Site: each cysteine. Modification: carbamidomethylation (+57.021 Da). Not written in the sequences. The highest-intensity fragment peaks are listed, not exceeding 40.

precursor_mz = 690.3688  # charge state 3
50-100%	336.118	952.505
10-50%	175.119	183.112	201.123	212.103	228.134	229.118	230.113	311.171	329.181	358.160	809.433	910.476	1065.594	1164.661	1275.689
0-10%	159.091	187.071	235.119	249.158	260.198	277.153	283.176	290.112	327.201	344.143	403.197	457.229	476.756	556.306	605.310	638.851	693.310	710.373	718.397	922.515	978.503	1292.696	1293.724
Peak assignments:
- y_2 +IK, 260.20
- y_5 +TDE, 605.31
- y_6 +I, 718.40
- y_8 +PH, 952.51
- y_8++, 476.76
- y_9 +I, 1065.59
- y_10 +V, 1164.66
- b_3 +GDY, 336.12
- y_11-NH3, 1275.69
- internal GAT-H2O, 212.10
- internal GAT, 230.11
- internal TVQ-H2O, 311.17
- internal VQV, 327.20
- internal TVQ, 329.18
- internal DEI, 358.16
Candidate sequences:
1. GDYLGATVQVIPHITDEIK (very likely)
Molecular formula: C93H149N23O30
Theoretical neutral mass: 2068.0841 Da
Precursor mass error: +0.2 ppm
Backbone bonds with an ion: 7 of 18
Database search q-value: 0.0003
From protein: CTP synthase (pyrG, Q9HXZ4)
Measured neutral mass: 2068.085 Da

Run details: The material is from Pseudomonas aeruginosa PAO1. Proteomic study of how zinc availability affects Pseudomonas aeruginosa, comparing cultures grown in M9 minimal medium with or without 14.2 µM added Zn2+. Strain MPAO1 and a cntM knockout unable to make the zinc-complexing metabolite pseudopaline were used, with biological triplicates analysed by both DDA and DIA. Cell pellets lysed in HEPES/SDS, benzonase, DTT/iodoacetamide, magnetic bead (SP3-like) clean-up, trypsin digestion; C18 nanoLC 240-min gradient on Q Exactive, DDA top10 and DIA 24 m/z windows. Recorded for this sample: material: cells; medium: M9 minimal medium; time: 16 h (mid-log phase). The sample was digested using trypsin. Measurements were performed with Q Exactive as the instrument.